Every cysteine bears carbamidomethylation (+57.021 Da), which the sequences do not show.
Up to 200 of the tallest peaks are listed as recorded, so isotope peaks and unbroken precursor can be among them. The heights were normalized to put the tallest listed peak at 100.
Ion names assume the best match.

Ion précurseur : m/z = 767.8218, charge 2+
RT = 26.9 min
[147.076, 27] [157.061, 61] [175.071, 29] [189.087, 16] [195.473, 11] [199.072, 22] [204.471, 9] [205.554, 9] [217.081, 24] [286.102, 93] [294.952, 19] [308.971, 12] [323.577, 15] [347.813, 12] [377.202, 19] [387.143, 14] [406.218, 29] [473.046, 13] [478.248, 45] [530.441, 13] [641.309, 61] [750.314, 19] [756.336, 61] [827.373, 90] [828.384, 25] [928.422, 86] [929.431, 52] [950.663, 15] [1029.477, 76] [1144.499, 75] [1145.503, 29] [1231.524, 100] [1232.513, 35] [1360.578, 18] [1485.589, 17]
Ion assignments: [(147.076, "a2"), (157.061, "b2-H2O"), (175.071, "b2"), (189.087, "int SE-CO"), (199.072, "int SE-H2O"), (217.081, "int SE"), (286.102, "b3-H2O"), (377.202, "y3"), (478.248, "y4"), (641.309, "y5"), (756.336, "y6"), (827.373, "y7"), (928.422, "y8"), (929.431, "y8 isotope"), (1029.477, "y9"), (1144.499, "y10"), (1145.503, "y10 isotope"), (1231.524, "y11"), (1360.578, "y12")]
Call: SSESDTTADYTTEK
Confidence: 0.99
Chemical formula: C61H95N15O31 | Mass error: -1.8 ppm | Matched intensity: 79% | Bond coverage: 10 of 13 | Protein: Serine/threonine-protein kinase PAK 5 (PAK5, Q9P286) | Position in protein: 132-145 | Organism: Homo sapiens | Measured neutral mass: 1533.629 Da

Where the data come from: Taxon: Homo sapiens. Method used for fragmentation: HCD.